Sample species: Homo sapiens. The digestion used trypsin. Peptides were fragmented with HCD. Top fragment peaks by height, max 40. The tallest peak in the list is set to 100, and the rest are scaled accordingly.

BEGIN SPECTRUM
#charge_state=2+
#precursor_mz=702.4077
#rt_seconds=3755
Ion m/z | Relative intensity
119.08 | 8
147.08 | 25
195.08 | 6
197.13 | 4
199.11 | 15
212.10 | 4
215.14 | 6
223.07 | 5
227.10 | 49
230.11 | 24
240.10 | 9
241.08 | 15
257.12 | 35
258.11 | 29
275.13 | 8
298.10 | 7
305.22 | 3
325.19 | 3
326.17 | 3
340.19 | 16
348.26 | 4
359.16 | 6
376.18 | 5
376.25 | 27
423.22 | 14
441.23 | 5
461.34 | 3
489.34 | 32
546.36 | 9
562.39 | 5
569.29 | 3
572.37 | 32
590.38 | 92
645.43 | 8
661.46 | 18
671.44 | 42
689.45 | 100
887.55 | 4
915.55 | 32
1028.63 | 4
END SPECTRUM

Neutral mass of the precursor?
1402.801 Da = 2 × (m/z − 1.00728).

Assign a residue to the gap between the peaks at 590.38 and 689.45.
The spacing of 99.07 matches valine (V), whose residue mass is 99.07.

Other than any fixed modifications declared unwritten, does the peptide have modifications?
Yes, the peptide has a TMTpro tag on the N-terminus.

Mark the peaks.
y1+: 147.08
internal-VP: 197.13
internal-PE-CO: 199.11
internal-TQ-H2O: 212.10
internal-LT: 215.14
internal-PE: 227.10
internal-TQ: 230.11
y2-H2O+: 257.12
y2-NH3+: 258.11
y2+: 275.13
intact tag: 305.22
internal-VPE: 326.17
internal-PEL: 340.19
a1+: 348.26
y3-NH3+: 359.16
y3+: 376.18
b1+: 376.25
internal-PELT: 441.23
a2+: 461.34
b2+: 489.34
a3+: 562.39
internal-PELTQ: 569.29
b3-H2O+: 572.37
b3+: 590.38
a4+: 661.46
b4-H2O+: 671.44
b4+: 689.45
a6+: 887.55
b6+: 915.55
b7+: 1028.63

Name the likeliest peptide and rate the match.
[+304.2071]-ALTVPELTQQ (confident)

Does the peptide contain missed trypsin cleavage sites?
No site was missed.

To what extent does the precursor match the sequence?
The computed m/z is 702.4069; the error is therefore +1.1 ppm.

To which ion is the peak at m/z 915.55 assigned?
What appears at m/z 915.55 is b6+, namely the first 6 residues (ALTVPE), charge 1+.